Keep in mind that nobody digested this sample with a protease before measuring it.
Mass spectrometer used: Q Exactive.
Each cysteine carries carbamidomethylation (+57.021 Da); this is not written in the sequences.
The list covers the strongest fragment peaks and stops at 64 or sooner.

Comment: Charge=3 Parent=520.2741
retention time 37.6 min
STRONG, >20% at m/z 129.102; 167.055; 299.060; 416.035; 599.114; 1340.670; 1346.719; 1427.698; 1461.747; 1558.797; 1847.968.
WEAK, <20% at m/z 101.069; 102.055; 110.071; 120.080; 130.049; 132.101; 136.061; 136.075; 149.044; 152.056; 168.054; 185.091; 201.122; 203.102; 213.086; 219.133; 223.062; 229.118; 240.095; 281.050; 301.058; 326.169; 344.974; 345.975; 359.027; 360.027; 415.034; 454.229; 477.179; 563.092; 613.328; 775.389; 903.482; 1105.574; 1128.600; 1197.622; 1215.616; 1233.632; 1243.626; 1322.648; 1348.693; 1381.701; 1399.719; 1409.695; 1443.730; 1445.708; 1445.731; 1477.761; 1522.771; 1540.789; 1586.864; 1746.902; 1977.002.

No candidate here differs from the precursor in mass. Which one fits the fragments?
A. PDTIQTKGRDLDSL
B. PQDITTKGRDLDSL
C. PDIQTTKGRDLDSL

C
Matched b and y ions per candidate: 10 for A, 10 for B and 14 for C.

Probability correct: 99%
Assignments: [(101.069, "imm. Q"), (132.101, "y1"), (185.091, "a2"), (201.122, "y2-H2O"), (213.086, "b2"), (219.133, "y2"), (326.169, "b3"), (454.229, "b4"), (613.328, "b11++"), (775.389, "y7"), (903.482, "y8"), (1105.574, "y10"), (1215.616, "y11-H2O"), (1233.632, "y11"), (1340.670, "b12"), (1346.719, "y12"), (1409.695, "b13-H2O"), (1427.698, "b13"), (1443.730, "y13-H2O"), (1461.747, "y13"), (1558.797, "precursor")]